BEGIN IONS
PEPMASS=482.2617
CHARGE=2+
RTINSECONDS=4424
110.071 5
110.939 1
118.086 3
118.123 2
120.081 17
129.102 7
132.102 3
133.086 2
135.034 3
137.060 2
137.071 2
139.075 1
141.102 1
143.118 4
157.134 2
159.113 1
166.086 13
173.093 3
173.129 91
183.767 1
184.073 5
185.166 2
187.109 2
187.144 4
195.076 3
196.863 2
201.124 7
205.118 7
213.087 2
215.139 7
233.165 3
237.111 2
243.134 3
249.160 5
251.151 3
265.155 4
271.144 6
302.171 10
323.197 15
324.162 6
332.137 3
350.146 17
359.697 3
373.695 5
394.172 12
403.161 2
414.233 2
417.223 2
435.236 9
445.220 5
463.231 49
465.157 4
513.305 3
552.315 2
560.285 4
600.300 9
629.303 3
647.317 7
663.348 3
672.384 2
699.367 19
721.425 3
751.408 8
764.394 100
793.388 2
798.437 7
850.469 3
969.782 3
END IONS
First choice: KASPSEVVF (prob. 0.80); alternatively anything else (prob. 0.20)
Measured neutral mass: 962.509 Da
Identified fragments: imm. F at 120.08, y1 at 166.09, y2 at 265.16, b6 at 600.30, b7 at 699.37, b8 at 798.44
Likely co-fragmented peptide: SLPDHLPSV (2+), giving y1 at 118.09, b2 at 201.12, y2 at 205.12, y3 at 302.17, y5 at 552.32, b6 at 663.35, y7 at 764.39

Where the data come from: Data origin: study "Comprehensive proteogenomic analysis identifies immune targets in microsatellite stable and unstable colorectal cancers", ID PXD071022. Derived from Homo sapiens. No digest: the peptides were measured without adding a protease. Analysis was carried out on Orbitrap Ascend.